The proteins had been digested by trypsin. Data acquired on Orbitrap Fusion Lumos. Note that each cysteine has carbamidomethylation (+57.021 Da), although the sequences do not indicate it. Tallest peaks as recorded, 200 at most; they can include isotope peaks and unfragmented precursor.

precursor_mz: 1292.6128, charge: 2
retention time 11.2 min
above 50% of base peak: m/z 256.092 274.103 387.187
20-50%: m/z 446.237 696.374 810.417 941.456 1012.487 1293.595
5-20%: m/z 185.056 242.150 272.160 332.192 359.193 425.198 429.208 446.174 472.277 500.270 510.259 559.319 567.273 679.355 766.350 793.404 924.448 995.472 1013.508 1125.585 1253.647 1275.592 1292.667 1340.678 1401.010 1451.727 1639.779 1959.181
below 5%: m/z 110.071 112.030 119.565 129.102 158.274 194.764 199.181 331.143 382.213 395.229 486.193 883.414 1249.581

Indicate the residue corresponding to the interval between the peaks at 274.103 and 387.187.
Gap of 113.084 observed, consistent with residue mass 113.084 for leucine or isoleucine (L/I).

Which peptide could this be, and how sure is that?
1. DSALIQMADGNQSQLAMNHLNGQK - 99%

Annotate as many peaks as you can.
b3-18 = 256.092, b4 = 387.187, b3 = 274.103, y6 = 696.374, y9 = 1012.487, y8 = 941.456, y7 = 810.417, y4 = 446.237, y12 = 1340.678, y10 = 1125.585, b5 = 500.270, internal-IQ = 242.150, y15 = 1639.779, b2-18 = 185.056, a4 = 359.193, y5 = 559.319, y3 = 332.192, y9-17 = 995.472, y7-17 = 793.404, internal-SAL = 272.160, a5 = 472.277, y4-17 = 429.208, y6-17 = 679.355, y13-17 = 1451.727, y11 = 1253.647, y8-17 = 924.448, internal-QMA = 331.143, y1-18 = 129.102, immonium H = 110.071

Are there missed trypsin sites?
The peptide contains none.